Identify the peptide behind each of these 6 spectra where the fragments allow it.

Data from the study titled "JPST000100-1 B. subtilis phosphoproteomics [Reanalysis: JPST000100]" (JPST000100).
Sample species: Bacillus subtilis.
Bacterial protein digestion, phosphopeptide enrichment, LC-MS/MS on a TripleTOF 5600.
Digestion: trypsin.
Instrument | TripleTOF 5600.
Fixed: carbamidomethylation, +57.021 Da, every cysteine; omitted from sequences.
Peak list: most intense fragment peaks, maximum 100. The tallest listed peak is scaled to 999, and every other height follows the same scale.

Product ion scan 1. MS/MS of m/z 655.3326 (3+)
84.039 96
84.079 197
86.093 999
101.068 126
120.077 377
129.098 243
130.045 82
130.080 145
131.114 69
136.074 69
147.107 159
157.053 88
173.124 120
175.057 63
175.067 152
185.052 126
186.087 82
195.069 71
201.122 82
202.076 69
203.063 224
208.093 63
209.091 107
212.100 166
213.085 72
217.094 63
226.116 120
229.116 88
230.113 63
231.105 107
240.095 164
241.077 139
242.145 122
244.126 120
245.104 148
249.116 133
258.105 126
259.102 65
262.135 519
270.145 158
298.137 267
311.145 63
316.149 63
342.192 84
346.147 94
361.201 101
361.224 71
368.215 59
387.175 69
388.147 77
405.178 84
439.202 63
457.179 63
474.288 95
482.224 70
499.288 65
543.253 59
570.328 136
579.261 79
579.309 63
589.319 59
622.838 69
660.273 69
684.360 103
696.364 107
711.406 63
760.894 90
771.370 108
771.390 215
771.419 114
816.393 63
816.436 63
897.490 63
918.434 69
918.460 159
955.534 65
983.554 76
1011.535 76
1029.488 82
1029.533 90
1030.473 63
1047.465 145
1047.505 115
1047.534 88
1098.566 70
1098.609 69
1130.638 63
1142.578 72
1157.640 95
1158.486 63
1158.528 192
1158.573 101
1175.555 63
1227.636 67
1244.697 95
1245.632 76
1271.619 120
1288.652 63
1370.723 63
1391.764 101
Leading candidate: DSLQEFSNANRLDLVDK
Certainty: high, 99%
Mods: none
Chemical formula: C83H134N24O31
Share of listed intensity explained: 18%
Source protein: Uncharacterized protein YqeY (yqeY, P54464)
Species: Bacillus subtilis
Matched peaks: 262.135 (y(2)), 474.288 (y(4)), 589.319 (y(5)), 1157.640 (y(10)), 579.309 (y(10)++), 622.838 (y(11)++), 696.364 (y(12)++), 760.894 (y(13)++), 203.063 (b(2)), 316.149 (b(3)), 244.126 (y(2)-H2O), 955.534 (y(8)-NH3), 1227.636 (y(11)-NH3), 816.393 (y(14)-NH3++), 185.052 (b(2)-H2O), 298.137 (b(3)-H2O)

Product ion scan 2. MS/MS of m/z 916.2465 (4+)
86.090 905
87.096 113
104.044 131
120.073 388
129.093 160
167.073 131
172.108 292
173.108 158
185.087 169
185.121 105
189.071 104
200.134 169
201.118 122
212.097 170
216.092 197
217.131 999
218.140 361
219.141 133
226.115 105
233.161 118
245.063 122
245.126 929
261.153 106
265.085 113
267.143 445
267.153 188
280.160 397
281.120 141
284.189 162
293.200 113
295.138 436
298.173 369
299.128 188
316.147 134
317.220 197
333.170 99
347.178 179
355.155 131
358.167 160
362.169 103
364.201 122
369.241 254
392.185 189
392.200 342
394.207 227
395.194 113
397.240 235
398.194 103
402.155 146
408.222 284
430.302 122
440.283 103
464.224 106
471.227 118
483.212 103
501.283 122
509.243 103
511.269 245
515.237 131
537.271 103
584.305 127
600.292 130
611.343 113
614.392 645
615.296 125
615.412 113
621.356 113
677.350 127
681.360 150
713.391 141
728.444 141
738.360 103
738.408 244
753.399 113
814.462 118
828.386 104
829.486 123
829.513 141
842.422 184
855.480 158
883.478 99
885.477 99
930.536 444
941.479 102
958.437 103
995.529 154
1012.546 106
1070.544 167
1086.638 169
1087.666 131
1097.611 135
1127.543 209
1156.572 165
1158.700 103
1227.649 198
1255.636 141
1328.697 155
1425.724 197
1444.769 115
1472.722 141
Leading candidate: MLFFVDTANIDEIREANELGILAGVTTNPSLVAK
Certainty: low, 60%
Matched peaks: 317.220 (y(3)), 430.302 (y(4)), 614.392 (y(6)), 728.444 (y(7)), 829.486 (y(8)), 930.536 (y(9)), 1086.638 (y(11)), 883.478 (y(33)++++), 392.200 (b(3)), 364.201 (a(3))

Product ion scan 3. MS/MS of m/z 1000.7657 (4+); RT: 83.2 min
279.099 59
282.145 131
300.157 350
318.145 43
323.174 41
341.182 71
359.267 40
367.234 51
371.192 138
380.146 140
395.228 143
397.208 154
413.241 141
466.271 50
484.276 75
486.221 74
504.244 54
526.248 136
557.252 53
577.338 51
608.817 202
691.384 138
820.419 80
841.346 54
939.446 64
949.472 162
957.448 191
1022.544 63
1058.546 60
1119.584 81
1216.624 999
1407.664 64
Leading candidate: EVALADGSTLTYDALVVGLGSVTAYFGIPGLEENSMVLK
Certainty: fairly high, 90%
Mods: none
Chemical formula: C180H287N41O59S
Share of listed intensity explained: 80%
Source protein: NADH dehydrogenase-like protein YjlD (yjlD, P80861)
Species: Bacillus subtilis
Matched peaks: 359.267 (y(3)), 577.338 (y(5)), 691.384 (y(6)), 820.419 (y(7)), 949.472 (y(8)), 1119.584 (y(10)), 1216.624 (y(11)), 608.817 (y(11)++), 300.157 (b(3)), 413.241 (b(4)), 484.276 (b(5)), 1058.546 (b(11)), 1407.664 (b(14)), 282.145 (b(3)-H2O), 395.228 (b(4)-H2O), 466.271 (b(5)-H2O), 279.099 (int. YD), 371.192 (int. ALAD), 380.146 (int. TYD), 397.208 (int. PGLE), 486.221 (int. LEEN)

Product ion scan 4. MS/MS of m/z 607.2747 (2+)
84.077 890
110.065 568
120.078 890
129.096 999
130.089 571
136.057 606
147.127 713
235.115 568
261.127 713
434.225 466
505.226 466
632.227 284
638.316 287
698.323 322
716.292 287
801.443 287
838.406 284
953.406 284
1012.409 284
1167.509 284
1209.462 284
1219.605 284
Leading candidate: M(ox)LDEAGFTDAK
Certainty: fairly high, 90%
Mods: oxidation on M1
Chemical formula: C51H80N12O20S
Share of listed intensity explained: 14%
Source protein: Nicotinate phosphoribosyltransferase (pncB, O32090)
Species: Bacillus subtilis
Matched peaks: 434.225 (y(4)), 638.316 (y(6)), 261.127 (b(2))

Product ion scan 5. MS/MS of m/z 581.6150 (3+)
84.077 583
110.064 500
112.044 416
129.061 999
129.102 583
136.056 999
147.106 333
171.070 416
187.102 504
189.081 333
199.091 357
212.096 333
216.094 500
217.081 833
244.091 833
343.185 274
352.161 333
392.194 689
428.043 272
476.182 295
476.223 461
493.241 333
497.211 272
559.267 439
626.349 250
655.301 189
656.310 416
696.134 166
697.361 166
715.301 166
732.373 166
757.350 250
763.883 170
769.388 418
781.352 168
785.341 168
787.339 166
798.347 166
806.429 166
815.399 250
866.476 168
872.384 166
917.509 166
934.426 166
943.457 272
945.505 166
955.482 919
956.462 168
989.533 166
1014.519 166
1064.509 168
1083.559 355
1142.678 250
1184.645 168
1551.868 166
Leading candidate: TDAGDVTKGELYTNMK
Certainty: fairly high, 90%
Mods: none
Chemical formula: C73H119N19O28S
Share of listed intensity explained: 18%
Source protein: Foldase protein PrsA (prsA, P24327)
Species: Bacillus subtilis
Matched peaks: 392.194 (y(3)), 493.241 (y(4)), 656.310 (y(5)), 769.388 (y(6)), 763.883 (y(14)++), 217.081 (b(2)), 129.102 (y(1)-H2O)

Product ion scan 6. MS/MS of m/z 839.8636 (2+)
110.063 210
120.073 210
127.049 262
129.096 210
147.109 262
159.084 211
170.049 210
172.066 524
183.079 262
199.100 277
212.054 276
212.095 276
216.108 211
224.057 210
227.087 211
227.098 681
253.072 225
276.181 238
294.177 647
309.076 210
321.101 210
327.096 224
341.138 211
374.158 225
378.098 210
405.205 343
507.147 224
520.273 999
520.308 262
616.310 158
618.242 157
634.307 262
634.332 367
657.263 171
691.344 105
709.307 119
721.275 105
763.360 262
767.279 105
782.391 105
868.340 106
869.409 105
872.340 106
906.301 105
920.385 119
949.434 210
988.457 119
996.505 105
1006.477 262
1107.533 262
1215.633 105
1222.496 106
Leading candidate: NGGNNDTGWENPEFK
Certainty: fairly high, 90%
Mods: none
Chemical formula: C71H99N21O27
Share of listed intensity explained: 26%
Source protein: Oligopeptide-binding protein OppA (oppA, P24141)
Species: Bacillus subtilis
Matched peaks: 294.177 (y(2)), 520.273 (y(4)), 634.307 (y(5)), 763.360 (y(6)), 949.434 (y(7)), 1006.477 (y(8)), 405.205 (y(3)-H2O), 616.310 (y(5)-H2O), 988.457 (y(8)-H2O)